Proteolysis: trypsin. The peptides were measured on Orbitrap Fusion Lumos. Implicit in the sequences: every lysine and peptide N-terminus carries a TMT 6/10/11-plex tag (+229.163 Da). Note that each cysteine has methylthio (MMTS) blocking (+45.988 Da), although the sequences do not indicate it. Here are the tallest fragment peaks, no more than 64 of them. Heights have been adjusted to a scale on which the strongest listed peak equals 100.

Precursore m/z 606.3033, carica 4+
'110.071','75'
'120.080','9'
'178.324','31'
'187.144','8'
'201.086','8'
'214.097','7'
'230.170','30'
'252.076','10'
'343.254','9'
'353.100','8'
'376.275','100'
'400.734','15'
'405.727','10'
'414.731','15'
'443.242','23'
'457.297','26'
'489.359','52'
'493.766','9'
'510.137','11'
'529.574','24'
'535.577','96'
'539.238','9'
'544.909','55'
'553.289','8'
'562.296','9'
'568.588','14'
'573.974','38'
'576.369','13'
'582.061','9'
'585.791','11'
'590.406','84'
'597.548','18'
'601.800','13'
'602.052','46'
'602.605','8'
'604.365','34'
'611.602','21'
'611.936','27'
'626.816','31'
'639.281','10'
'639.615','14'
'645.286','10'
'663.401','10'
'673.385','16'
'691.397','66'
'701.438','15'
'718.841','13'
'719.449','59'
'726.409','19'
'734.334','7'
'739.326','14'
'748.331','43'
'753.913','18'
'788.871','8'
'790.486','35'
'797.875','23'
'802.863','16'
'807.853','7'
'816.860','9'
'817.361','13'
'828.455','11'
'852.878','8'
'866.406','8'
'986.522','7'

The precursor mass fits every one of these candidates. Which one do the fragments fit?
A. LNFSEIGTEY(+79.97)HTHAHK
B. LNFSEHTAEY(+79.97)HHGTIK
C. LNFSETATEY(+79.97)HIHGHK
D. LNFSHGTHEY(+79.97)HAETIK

D fits best. Count of matched b and y ions: 6 for A, 10 for B, 6 for C and 26 for D.

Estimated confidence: 0.99
Explained peaks: [(110.071, "imm. H"), (120.080, "imm. F"), (201.086, "internal-AE"), (230.170, "tag ion"), (343.254, "b1"), (376.275, "y1"), (405.727, "b5-18^2"), (414.731, "b5^2"), (443.242, "b6^2"), (457.297, "b2"), (489.359, "y2"), (493.766, "b7^2"), (510.137, "internal-HEY(+79.97)"), (544.909, "b11^3"), (553.289, "b8-18^2"), (562.296, "b8^2"), (568.588, "b12^3"), (576.369, "a3"), (585.791, "y7^2"), (590.406, "y3"), (601.800, "precursor-18^4"), (602.052, "precursor-17^4"), (604.365, "b3"), (611.602, "b13^3"), (611.936, "b13^3 isotope"), (626.816, "b9^2"), (645.286, "b14^3"), (663.401, "a4"), (673.385, "b4-18"), (691.397, "b4"), (701.438, "y4-18"), (718.841, "y9^2"), (719.449, "y4"), (739.326, "b10-18^2"), (748.331, "b10^2"), (788.871, "y11-18^2"), (790.486, "y5"), (797.875, "y11^2"), (807.853, "b11-18^2"), (816.860, "b11^2"), (817.361, "b11^2 isotope"), (828.455, "b5"), (866.406, "y12^2"), (986.522, "b7")]